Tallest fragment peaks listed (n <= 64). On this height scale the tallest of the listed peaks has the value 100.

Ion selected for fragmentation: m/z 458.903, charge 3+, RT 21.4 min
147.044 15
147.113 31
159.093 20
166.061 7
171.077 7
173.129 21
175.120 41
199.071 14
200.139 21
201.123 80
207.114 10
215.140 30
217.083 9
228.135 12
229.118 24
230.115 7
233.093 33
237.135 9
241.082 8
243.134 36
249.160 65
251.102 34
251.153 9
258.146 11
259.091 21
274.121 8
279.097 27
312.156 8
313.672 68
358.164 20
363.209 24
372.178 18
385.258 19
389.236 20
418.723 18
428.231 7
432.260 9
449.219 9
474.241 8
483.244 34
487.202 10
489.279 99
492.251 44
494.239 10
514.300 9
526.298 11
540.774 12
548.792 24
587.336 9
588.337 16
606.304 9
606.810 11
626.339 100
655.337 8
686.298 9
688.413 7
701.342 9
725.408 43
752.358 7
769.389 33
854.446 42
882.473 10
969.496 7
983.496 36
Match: YIESINEHLEK
Confidence: confident
PTMs: none; Chemical formula: C61H95N15O21; Matched intensity: 15%; Neutral mass: 1373.687 Da; Order taken from the database: Y1-E3, L9-E10
Fragment ions: 249.16 (a2+), 769.39 (y6+), 147.11 (y1+), 389.24 (y3+), 540.77 (y9-H2O++), 526.30 (y4+), 258.15 (y2-H2O+), 882.47 (y7+), 606.30 (b5+), 655.34 (y5+), 752.36 (y6-NH3+), 969.50 (y8+)
Likely co-fragmented peptide: YDIEEVHGSGIR (3+), giving 175.12 (y1+), 279.10 (b2+), 489.28 (y5+), 626.34 (y6+), 725.41 (y7+), 854.45 (y8+)

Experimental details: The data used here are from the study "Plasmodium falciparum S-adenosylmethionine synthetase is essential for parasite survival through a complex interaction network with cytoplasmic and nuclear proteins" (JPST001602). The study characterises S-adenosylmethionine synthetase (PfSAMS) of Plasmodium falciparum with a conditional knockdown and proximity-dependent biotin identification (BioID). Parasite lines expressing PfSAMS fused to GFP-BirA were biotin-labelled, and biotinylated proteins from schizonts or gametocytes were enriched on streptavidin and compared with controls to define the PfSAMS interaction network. Sample details: organism: Plasmodium falciparum; strain: NF54; extract: streptavidin pull-down of biotinylated proteins; method: nanoLC-MS/MS Orbitrap Exploris 480 DDA positive mode. For digestion, trypsin was used. The method of fragmentation was HCD.